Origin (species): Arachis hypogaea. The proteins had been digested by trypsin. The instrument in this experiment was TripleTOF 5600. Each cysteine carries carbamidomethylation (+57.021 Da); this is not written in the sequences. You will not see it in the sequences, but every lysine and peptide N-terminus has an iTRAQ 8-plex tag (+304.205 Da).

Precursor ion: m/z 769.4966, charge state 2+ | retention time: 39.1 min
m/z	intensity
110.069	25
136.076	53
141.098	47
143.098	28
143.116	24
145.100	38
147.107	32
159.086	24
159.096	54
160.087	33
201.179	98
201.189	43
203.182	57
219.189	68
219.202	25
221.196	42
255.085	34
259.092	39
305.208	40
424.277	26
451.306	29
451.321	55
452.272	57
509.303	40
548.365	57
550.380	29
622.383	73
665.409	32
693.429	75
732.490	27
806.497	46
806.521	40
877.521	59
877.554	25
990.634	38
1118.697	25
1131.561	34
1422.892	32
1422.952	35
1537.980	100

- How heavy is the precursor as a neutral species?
  The calculation (m/z − 1.00728) × 2 returns 1536.979 Da.

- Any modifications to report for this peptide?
  No, nothing to report.

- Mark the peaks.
  548.365 is y2 | 732.490 is y4 | 509.303 is b2 | 622.383 is b3 | 693.429 is b4 | 806.497 is b5 | 877.554 is b6 | 990.634 is b7 | 1422.952 is b8

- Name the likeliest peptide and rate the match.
  FGLAIALKP - very high, 99%

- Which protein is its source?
  Mitochondrial outer membrane protein porin (Ahy_B05g079689, A0A444ZAL2), residues 306 to 314; the same sequence is also encoded elsewhere (other genes: 1).

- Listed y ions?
  y2 and y4.

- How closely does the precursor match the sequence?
  Error in ppm: -4.3 (calculated m/z 769.4999).

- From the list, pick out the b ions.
  b2, b3, b4, b5, b6, b7 and b8.